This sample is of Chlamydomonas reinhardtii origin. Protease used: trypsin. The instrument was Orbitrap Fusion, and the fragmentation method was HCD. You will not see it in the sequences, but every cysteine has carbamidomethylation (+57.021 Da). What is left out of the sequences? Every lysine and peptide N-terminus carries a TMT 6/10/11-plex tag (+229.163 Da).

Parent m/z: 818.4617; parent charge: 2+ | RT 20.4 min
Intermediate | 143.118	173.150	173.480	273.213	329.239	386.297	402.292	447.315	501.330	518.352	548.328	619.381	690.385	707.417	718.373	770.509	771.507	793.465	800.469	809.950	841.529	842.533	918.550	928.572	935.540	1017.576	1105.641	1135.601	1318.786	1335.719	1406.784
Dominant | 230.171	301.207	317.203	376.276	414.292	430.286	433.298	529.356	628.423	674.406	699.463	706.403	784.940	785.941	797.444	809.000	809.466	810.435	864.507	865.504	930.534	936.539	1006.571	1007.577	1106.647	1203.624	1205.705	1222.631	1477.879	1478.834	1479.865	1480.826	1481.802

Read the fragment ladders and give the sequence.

For the precursor at m/z 818.4617 in charge state 2+, the neutral mass is 1634.909 Da.

y ions: C-terminus first, starting mass water plus a proton (19.018):
y1 376.276: +357.258 = K(+229.16)
y2 433.298: +57.022 = G
y3 548.328: +115.030 = D
y5 706.403: +158.075 = a gap (could be A + S, or G + T, in either order)
y7 918.550: +212.147 = a gap (could be L/I + V, in either order)
y9 1135.601: +217.051 = a gap (could be C(+57.02) + G, in either order)
y10 1222.631: +87.030 = S
y11 1335.719: +113.088 = L/I
What remains between the final y ion and the whole peptide (MH+)? 300.20 = A with the terminal +229.16

b series, N-terminal end first, starting from the mass of a proton (1.007):
b1 301.207: +300.200 = A with the terminal +229.16
b2 414.292: +113.085 = L/I
b3 501.330: +87.038 = S
b5 718.373: +217.043 = a gap (could be C(+57.02) + G, in either order)
b7 930.534: +212.161 = a gap (could be L/I + V, in either order)
b8 1017.576: +87.042 = S
b10 1203.624: +186.048 = a gap (could be A + D, or E + G, in either order)
Remaining mass between the last b ion and MH+ - H2O: 414.28 = a gap (could be G + K(+229.16), in either order)

Joining the ladders at b 1017.576 and y 548.328: 71.02 = A

The steps fix ALS{217.043}{212.161}SADGK, where a mass stands for residues that they leave open. Each L may be isoleucine.

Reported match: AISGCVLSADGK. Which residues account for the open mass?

Gap 217.043 -> GC(cam) (217.052)
Gap 212.161 -> VL (212.152)
Calculated mass 1634.907 Da; observed 1634.909 Da.

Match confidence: confident, 99%
Marked peaks: 230.17 = whole tag, 273.21 = a1, 301.21 = b1, 376.28 = y1, 386.30 = a2, 414.29 = b2, 433.30 = y2, 501.33 = b3, 548.33 = y3, 690.39 = a5, 706.40 = y5, 718.37 = b5, 809.47 = precursor-H2O 2+, 809.95 = precursor-NH3 2+, 918.55 = y7, 930.53 = b7, 1017.58 = b8, 1135.60 = y9, 1203.62 = b10, 1222.63 = y10, 1335.72 = y11
Probably co-isolated: SIVVAAASSTAAK, 2+, precursor 817.50. Ions: 430.29 = b2, 447.32 = y2, 518.35 = y3, 529.36 = b3, 628.42 = b4, 699.46 = b5, 793.47 = y6, 864.51 = y7, 928.57 = b8, 935.54 = y8, 1006.57 = y9, 1105.64 = y10